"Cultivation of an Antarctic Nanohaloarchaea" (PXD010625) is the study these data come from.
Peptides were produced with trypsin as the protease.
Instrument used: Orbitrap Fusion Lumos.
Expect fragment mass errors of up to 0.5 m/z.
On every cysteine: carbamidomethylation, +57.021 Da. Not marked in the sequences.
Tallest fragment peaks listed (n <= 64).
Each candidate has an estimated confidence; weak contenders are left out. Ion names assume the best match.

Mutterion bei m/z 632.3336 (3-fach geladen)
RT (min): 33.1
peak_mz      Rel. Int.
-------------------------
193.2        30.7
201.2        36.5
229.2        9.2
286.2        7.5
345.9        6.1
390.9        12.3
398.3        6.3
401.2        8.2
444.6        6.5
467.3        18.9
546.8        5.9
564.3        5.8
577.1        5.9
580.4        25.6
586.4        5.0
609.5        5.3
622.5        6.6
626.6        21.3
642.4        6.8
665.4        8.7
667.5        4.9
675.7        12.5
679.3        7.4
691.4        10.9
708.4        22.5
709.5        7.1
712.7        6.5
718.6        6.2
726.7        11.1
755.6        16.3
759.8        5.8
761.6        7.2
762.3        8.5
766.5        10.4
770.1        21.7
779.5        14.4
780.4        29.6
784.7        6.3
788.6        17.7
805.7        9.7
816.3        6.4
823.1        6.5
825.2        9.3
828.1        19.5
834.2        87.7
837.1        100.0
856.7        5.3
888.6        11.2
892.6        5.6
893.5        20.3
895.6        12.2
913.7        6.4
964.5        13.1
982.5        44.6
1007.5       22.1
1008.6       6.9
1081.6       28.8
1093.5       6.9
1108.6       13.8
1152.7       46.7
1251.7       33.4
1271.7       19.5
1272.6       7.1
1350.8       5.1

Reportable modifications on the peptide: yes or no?
Nope.

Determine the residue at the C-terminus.
Lysine (K).

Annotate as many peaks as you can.
y17++ = 834.2, y11 = 1152.7, y9 = 982.5, a2 = 201.2, y12 = 1251.7, y10 = 1081.6, y15++ = 770.1, y9-H2O = 964.5, y13++ = 675.7, y8 = 895.6, y14++ = 726.7, y7 = 766.5, y16++ = 805.7, y17-H2O++ = 825.2, b2 = 229.2, y6 = 679.3, y5 = 622.5, b10 = 913.7, y11++ = 577.1, y13 = 1350.8

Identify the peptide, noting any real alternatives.
DIGASTVVAVSESGFTARK (99%)

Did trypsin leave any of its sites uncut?
n = 1; after R18.